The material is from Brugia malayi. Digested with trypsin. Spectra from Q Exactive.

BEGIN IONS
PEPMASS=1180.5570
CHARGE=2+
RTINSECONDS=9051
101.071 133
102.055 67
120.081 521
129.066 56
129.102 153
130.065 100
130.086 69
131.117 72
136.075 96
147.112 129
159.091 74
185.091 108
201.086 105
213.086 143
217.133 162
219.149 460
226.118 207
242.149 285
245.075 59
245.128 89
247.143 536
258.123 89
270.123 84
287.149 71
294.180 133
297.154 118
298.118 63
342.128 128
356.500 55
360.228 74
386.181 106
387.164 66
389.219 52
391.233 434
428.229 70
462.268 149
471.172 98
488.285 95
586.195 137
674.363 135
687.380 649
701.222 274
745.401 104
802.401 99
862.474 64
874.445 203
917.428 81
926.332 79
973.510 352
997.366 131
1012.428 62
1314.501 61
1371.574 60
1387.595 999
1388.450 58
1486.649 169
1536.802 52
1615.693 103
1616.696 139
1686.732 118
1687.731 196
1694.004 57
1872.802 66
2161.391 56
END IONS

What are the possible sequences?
{"FVIQWAEVPDEEDDPQAPFK": "99%"}

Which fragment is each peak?
1387.595 = y12, 687.380 = y6, 247.143 = b2, 120.081 = imm. F, 219.149 = a2, 391.233 = y3, 973.510 = b8, 242.149 = int(IQ), 701.222 = int(PDEEDD), 226.118 = int(PQ), 874.445 = b7, 1687.731 = y15 M+1, 217.133 = int(PF-CO), 129.102 = y1-H2O, 462.268 = y4, 213.086 = int(PD), 1616.696 = y14 M+1, 586.195 = int(PDEED), 674.363 = b5, 294.180 = y2, 101.071 = imm. Q, 147.112 = y1, 342.128 = int(PDE), 1686.732 = y15, 297.154 = int(PQA), 185.091 = int(PD-CO), 386.181 = int(QWA), 201.086 = int(AE), 745.401 = b6, 1615.693 = y14, 802.401 = y7, 471.172 = int(PDEE), 488.285 = b4, 258.123 = int(WA), 245.128 = int(PF), 917.428 = y8, 159.091 = imm. W, 360.228 = b3, 428.229 = int(IQW), 130.086 = y1-NH3, 102.055 = imm. E, 387.164 = int(WAE), 245.075 = int(DE)

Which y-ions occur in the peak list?
y1, y2, y3, y4, y6, y7, y8, y12, y14 and y15.

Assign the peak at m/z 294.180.
Peak m/z 294.180 -> y2: the last 2 residues (FK), charge 1+.

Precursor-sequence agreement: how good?
The mass error is -0.6 ppm, as the calculated m/z is 1180.5577.